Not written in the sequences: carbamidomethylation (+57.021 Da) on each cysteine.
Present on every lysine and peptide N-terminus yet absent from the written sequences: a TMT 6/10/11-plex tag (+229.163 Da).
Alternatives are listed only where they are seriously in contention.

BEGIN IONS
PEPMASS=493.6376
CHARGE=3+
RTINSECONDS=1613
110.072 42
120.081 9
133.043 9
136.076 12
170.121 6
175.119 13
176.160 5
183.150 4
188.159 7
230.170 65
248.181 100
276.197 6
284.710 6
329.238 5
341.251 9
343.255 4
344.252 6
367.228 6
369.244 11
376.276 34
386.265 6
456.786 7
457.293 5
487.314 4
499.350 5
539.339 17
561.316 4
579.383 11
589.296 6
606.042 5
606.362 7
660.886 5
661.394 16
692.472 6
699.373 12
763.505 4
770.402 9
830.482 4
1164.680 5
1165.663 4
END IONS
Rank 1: RPILACYK (prob. 99%)
PTMs: only the fixed ones; Chemical formula: C62[13C]8H117N15[15N]2O15S; Theoretical neutral mass: 1477.8845 Da; Error: +4.4 ppm; Intensity explained: 37%; Taxon: Homo sapiens; Neutral mass: 1477.891 Da; Order not fixed by the main ion series: P2-L4
Peaks accounted for:
* 376.276 = y1
* 539.339 = y2
* 699.373 = y3
* 770.402 = y4
* 386.265 = b1
* 579.383 = b3-NH3
* 692.472 = b4-NH3
* 763.505 = b5-NH3
* 133.043 = imm(C(cam))
* 136.076 = imm(Y)
* 230.170 = intact tag

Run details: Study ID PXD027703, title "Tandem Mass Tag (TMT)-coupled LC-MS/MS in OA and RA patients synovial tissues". The specimen is from Homo sapiens. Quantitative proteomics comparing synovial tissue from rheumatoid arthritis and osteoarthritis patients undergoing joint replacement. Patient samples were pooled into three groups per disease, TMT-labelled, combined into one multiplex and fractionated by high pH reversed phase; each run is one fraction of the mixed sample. Recorded for this sample: run type: fraction series; material: synovial tissue; mixed groups: rheumatoid arthritis pools and osteoarthritis pools; extract: high pH reversed-phase peptide fraction. The digesting enzyme was trypsin. Note that the data were acquired on Q Exactive with HCD fragmentation.